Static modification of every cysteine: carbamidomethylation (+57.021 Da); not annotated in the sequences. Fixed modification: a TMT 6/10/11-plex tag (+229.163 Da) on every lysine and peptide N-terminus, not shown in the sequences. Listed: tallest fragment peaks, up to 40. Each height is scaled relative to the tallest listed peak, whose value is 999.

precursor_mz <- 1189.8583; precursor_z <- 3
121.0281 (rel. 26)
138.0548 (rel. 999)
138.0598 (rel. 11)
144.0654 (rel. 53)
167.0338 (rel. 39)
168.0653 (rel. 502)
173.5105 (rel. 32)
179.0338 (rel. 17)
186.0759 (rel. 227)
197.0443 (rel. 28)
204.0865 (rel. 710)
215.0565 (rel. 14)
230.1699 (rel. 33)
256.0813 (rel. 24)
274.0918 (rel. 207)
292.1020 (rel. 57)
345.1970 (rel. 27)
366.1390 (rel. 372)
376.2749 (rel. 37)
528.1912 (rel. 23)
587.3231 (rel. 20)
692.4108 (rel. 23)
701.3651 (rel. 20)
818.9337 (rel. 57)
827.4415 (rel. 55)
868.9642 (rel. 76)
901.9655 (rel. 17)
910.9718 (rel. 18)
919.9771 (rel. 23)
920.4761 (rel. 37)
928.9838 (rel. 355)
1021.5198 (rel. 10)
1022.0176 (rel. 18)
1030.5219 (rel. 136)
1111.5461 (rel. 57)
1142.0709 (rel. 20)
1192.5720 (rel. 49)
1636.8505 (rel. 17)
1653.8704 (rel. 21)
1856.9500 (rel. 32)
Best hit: DIENFN[+1913.6770]STQK
Assignment confidence: 90%
Mods: an N-glycan of composition HexNAc4Hex5NeuAc1 on N6; Elemental formula: C139[13C]8H237N21[15N]2O77; Monoisotopic mass: 3566.5546 Da; Bond coverage: 5 of 9; Source protein: Afamin (AFM, P43652); Taxon: Homo sapiens; Precursor neutral mass: 3566.553 Da; Residues the ladder does not order: I2-E3, F5-N6, S7-Q9
Marked peaks: {"HexNAc fragment": 138.0548, "HexNAc fragment": 144.0654, "HexNAc-2H2O": 168.0653, "HexNAc-H2O": 186.0759, "HexNAc": 204.0865, "intact tag": 230.1699, "NeuAc-H2O": 274.0918, "NeuAc": 292.1020, "b1": 345.1970, "HexHexNAc": 366.1390, "y1": 376.2749, "Hex2HexNAc": 528.1912, "b3": 587.3231, "y4": 692.4108, "b4": 701.3651, "Y0 2+": 827.4415, "Y1 2+": 928.9838, "Y2 2+": 1030.5219, "Y3 2+": 1111.5461, "Y4 2+": 1192.5720, "Y0": 1653.8704, "Y1": 1856.9500}

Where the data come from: Origin (species): Homo sapiens. Sample details: material: pituitary tumour tissue; clinical group: non-functioning pituitary tumour; extract: TiO2 phosphopeptide enrichment; tmt channels: non-invasive/non-recurrent (126), invasive (127, 129), recurrent (130); fraction: bRPLC fraction 11. Enzymatic digestion was performed using trypsin. Acquisition details: instrument LTQ Orbitrap, fragmentation HCD.